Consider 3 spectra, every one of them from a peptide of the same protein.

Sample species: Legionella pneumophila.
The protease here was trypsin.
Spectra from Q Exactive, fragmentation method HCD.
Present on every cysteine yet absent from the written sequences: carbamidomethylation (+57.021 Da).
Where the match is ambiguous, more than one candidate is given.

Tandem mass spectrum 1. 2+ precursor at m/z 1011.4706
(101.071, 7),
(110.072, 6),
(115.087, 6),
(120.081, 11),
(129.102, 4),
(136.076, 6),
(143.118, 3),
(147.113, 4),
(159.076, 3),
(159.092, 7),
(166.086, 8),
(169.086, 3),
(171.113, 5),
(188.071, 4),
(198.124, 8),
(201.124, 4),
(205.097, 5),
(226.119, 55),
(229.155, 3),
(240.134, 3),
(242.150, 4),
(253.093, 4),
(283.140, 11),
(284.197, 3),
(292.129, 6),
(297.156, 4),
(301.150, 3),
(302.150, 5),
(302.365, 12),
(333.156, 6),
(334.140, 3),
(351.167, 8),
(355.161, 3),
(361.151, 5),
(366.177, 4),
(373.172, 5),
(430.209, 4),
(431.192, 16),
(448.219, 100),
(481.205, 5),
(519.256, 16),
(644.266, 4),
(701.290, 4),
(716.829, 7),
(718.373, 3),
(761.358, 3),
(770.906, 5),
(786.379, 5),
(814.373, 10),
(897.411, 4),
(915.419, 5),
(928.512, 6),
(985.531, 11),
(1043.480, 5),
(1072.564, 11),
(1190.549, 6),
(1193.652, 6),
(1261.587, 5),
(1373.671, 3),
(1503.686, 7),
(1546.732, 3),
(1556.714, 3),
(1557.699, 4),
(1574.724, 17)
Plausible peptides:
1. HDIDYGLTQFANGAAPQGF	near certain
Fragment annotation:
(101.071, 7) Q immonium,
(110.072, 6) H immonium,
(115.087, 6) ?,
(120.081, 11) F immonium,
(129.102, 4) ?,
(136.076, 6) Y immonium,
(143.118, 3) int(GL-28),
(147.113, 4) ?,
(159.076, 3) ?,
(159.092, 7) ?,
(166.086, 8) y(1),
(169.086, 3) ?,
(171.113, 5) int(GL),
(188.071, 4) ?,
(198.124, 8) int(PQ-28),
(201.124, 4) ?,
(205.097, 5) y(2)-18,
(226.119, 55) int(PQ),
(229.155, 3) ?,
(240.134, 3) int(AAP),
(242.150, 4) ?,
(253.093, 4) b(2),
(283.140, 11) int(PQG),
(284.197, 3) ?,
(292.129, 6) ?,
(297.156, 4) int(APQ),
(301.150, 3) ?,
(302.150, 5) ?,
(302.365, 12) ?,
(333.156, 6) y(3)-18,
(334.140, 3) y(3)-17,
(351.167, 8) y(3),
(355.161, 3) ?,
(361.151, 5) ?,
(366.177, 4) b(3),
(373.172, 5) ?,
(430.209, 4) y(4)-18,
(431.192, 16) y(4)-17,
(448.219, 100) y(4),
(481.205, 5) b(4),
(519.256, 16) y(5),
(644.266, 4) b(5),
(701.290, 4) b(6),
(716.829, 7) b(13)^2+,
(718.373, 3) ?,
(761.358, 3) y(8),
(770.906, 5) ?,
(786.379, 5) a(7),
(814.373, 10) b(7),
(897.411, 4) b(8)-18,
(915.419, 5) b(8),
(928.512, 6) ?,
(985.531, 11) ?,
(1043.480, 5) b(9),
(1072.564, 11) ?,
(1190.549, 6) b(10),
(1193.652, 6) ?,
(1261.587, 5) b(11),
(1373.671, 3) ?,
(1503.686, 7) b(14),
(1546.732, 3) a(15),
(1556.714, 3) b(15)-18,
(1557.699, 4) b(15)-17,
(1574.724, 17) b(15)

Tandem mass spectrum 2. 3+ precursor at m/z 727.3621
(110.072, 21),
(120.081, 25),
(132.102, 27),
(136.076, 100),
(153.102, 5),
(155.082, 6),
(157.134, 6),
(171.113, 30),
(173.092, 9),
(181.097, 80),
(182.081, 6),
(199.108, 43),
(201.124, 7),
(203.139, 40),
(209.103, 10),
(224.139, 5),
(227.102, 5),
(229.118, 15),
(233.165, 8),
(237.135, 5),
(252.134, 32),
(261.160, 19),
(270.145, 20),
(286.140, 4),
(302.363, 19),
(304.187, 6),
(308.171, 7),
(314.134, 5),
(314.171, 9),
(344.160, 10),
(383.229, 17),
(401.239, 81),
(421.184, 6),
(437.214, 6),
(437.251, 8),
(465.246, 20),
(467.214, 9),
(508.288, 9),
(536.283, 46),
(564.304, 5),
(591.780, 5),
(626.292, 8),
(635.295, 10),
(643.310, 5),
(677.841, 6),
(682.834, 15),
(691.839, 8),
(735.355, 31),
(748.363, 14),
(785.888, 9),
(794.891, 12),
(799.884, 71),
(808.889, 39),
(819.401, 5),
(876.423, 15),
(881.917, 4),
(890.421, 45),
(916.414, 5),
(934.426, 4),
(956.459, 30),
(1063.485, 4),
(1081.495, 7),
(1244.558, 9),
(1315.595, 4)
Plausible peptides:
1. VEVHAPDAHPESISFYPTAL	near certain
Fragment annotation:
(110.072, 21) H immonium,
(120.081, 25) F immonium,
(132.102, 27) y(1),
(136.076, 100) Y immonium,
(153.102, 5) ?,
(155.082, 6) int(TA-18),
(157.134, 6) ?,
(171.113, 30) int(PT-28),
(173.092, 9) int(TA),
(181.097, 80) int(PT-18),
(182.081, 6) ?,
(199.108, 43) int(PT),
(201.124, 7) a(2),
(203.139, 40) y(2),
(209.103, 10) int(HA),
(224.139, 5) ?,
(227.102, 5) int(PE),
(229.118, 15) b(2),
(233.165, 8) ?,
(237.135, 5) int(VH),
(252.134, 32) int(PTA-18),
(261.160, 19) ?,
(270.145, 20) int(PTA),
(286.140, 4) ?,
(302.363, 19) ?,
(304.187, 6) y(3),
(308.171, 7) int(VHA),
(314.134, 5) int(PES),
(314.171, 9) ?,
(344.160, 10) ?,
(383.229, 17) y(4)-18,
(401.239, 81) y(4),
(421.184, 6) int(HAPD),
(437.214, 6) int(EVHA),
(437.251, 8) a(4),
(465.246, 20) b(4),
(467.214, 9) ?,
(508.288, 9) a(5),
(536.283, 46) b(5),
(564.304, 5) y(5),
(591.780, 5) b(11)^2+,
(626.292, 8) b(12)-18^2+,
(635.295, 10) b(12)^2+,
(643.310, 5) ?,
(677.841, 6) ?,
(682.834, 15) b(13)-18^2+,
(691.839, 8) b(13)^2+,
(735.355, 31) b(14)^2+,
(748.363, 14) b(7),
(785.888, 9) ?,
(794.891, 12) ?,
(799.884, 71) b(15)-18^2+,
(808.889, 39) b(15)^2+,
(819.401, 5) b(8),
(876.423, 15) ?,
(881.917, 4) ?,
(890.421, 45) b(16)^2+,
(916.414, 5) ?,
(934.426, 4) ?,
(956.459, 30) b(9),
(1063.485, 4) ?,
(1081.495, 7) ?,
(1244.558, 9) ?,
(1315.595, 4) ?

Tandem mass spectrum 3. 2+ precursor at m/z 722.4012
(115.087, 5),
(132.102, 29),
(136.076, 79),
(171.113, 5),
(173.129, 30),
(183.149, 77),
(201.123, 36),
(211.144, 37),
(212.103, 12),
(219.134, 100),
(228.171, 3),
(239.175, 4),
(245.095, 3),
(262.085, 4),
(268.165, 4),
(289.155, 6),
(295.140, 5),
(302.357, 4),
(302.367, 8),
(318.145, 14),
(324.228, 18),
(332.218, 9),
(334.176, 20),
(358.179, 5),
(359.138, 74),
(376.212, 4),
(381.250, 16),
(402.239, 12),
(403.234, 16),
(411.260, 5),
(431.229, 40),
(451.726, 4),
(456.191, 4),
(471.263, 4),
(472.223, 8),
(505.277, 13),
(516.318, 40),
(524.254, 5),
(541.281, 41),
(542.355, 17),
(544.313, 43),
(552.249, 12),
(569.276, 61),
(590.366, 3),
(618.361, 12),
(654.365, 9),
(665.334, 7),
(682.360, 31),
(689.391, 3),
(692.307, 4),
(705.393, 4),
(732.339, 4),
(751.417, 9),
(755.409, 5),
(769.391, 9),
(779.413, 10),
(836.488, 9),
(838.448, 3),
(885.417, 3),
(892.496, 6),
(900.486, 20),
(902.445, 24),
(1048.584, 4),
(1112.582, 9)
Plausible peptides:
1. IGYPIPNM[+15.9949]PIISL	near certain
Fragment annotation:
(115.087, 5) ?,
(132.102, 29) y(1),
(136.076, 79) Y immonium,
(171.113, 5) b(2),
(173.129, 30) ?,
(183.149, 77) ?,
(201.123, 36) y(2)-18,
(211.144, 37) ?,
(212.103, 12) ?,
(219.134, 100) y(2),
(228.171, 3) ?,
(239.175, 4) ?,
(245.095, 3) ?,
(262.085, 4) ?,
(268.165, 4) ?,
(289.155, 6) ?,
(295.140, 5) ?,
(302.357, 4) ?,
(302.367, 8) ?,
(318.145, 14) int(GYP),
(324.228, 18) int(PII),
(332.218, 9) y(3),
(334.176, 20) b(3),
(358.179, 5) int(M[+15.9949]PI),
(359.138, 74) int(PNM[+15.9949]),
(376.212, 4) ?,
(381.250, 16) ?,
(402.239, 12) ?,
(403.234, 16) a(4),
(411.260, 5) int(PIIS),
(431.229, 40) b(4),
(451.726, 4) ?,
(456.191, 4) int(PNM[+15.9949]P),
(471.263, 4) int(YPIP),
(472.223, 8) int(IPNM[+15.9949]),
(505.277, 13) ?,
(516.318, 40) a(5),
(524.254, 5) ?,
(541.281, 41) ?,
(542.355, 17) y(5),
(544.313, 43) b(5),
(552.249, 12) ?,
(569.276, 61) int(PIPNM[+15.9949]),
(590.366, 3) ?,
(618.361, 12) ?,
(654.365, 9) ?,
(665.334, 7) ?,
(682.360, 31) int(PNM[+15.9949]PII),
(689.391, 3) y(6),
(692.307, 4) ?,
(705.393, 4) ?,
(732.339, 4) ?,
(751.417, 9) ?,
(755.409, 5) b(7),
(769.391, 9) ?,
(779.413, 10) ?,
(836.488, 9) y(8)-64,
(838.448, 3) b(8)-64,
(885.417, 3) b(8)-17,
(892.496, 6) ?,
(900.486, 20) y(8),
(902.445, 24) b(8),
(1048.584, 4) b(10)-64,
(1112.582, 9) b(10)

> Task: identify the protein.
UPF0422 protein lpg2959 (lpg2959, Q5ZRC3).

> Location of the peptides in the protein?
VEVHAPDAHPESISFYPTAL (92-111), IGYPIPNMPIISL (170-182), HDIDYGLTQFANGAAPQGF (489-507).

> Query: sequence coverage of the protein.
52 of 530 residues (10%).